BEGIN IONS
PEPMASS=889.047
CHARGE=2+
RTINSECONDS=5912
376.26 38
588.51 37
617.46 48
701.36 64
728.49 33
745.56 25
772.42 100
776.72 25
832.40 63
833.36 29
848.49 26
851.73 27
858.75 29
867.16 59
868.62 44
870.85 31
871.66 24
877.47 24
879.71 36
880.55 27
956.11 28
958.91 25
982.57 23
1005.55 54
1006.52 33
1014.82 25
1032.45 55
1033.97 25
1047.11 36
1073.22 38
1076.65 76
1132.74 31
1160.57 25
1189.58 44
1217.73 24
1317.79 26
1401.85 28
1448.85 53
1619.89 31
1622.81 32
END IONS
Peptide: (+229.16)-VMQLALFQGIAK(+229.16)
P(correct): 0.99
Modified residues: a TMT 6/10/11-plex tag on the N-terminus and a TMT 6/10/11-plex tag on K12; Intensity explained: 51%; Bonds covered: 9 of 11; Source protein: Peptidylprolyl isomerase domain and WD repeat-containing protein 1 (Ppwd1, Q8CEC6); Residues: 400-411; Protein's organism: Mus musculus; Precursor neutral mass: 1776.079 Da; Residues whose order the peaks leave open: L6-F7, I10-A11
Interpreted peaks:
y_1 376.26
b_3 588.51
y_4 617.46
b_4 701.36
y_5 745.56
b_5 772.42
precursor-H2O++ 879.71
y_7 1005.55
y_7 isotope 1006.52
b_7 1032.45
y_8 1076.65
b_8 1160.57
y_9 1189.58
b_9 1217.73
y_10 1317.79
b_11 1401.85
y_11 1448.85

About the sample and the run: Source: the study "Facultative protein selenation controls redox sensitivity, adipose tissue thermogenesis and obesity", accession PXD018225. Sample source (organism): Mus musculus. Proteins were proteolysed with trypsin. Run on LTQ Orbitrap Velos, fragmented with CID. The fragment scans are low resolution (about ±0.5 m/z).